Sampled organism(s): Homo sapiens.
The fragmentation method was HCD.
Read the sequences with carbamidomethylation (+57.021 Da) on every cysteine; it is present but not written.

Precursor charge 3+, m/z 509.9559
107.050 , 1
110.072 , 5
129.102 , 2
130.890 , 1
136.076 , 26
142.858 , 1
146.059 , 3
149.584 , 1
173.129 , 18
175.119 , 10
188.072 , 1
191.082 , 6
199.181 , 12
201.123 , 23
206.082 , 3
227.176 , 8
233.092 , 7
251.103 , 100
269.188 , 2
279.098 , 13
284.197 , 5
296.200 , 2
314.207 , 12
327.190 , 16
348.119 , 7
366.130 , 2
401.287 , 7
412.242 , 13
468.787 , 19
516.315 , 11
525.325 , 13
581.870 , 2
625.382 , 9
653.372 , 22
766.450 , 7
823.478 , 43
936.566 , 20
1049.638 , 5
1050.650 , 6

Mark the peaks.
ion	m/z
y1 +R	175.12
y3 +II	401.29
y4 +D	516.32
y5 +H	653.37
y5^2	327.19
y6 +I	766.45
y7 +G	823.48
y7^2	412.24
y8 +L	936.57
y8^2	468.79
y9 +L	1049.64
y9^2	525.33
y10^2 +L	581.87
y11^2 +S	625.38
b2 +DY	279.10
b3 +S	366.13
b3-H2O	348.12
a2	251.10
internal SL-CO	173.13
internal LL-CO	199.18
internal SL	201.12
internal LL	227.18
internal LLG	284.20
internal SLL	314.21
immonium H	110.07
immonium Y	136.08
y9 13C	1050.65

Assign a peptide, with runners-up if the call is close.
DYSLLLGIHDIIR (prob. 99%)

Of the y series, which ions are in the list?
y1, y3, y4, y5, y6, y7, y8, y9, y10 and y11.

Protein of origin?
Phosphatidylinositol 5-phosphate 4-kinase type-2 gamma (PIP4K2C, Q8TBX8), residues 280 to 292.

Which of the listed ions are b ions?
b2 and b3.

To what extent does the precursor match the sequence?
From the calculated m/z, 509.9558, an error of +0.1 ppm follows.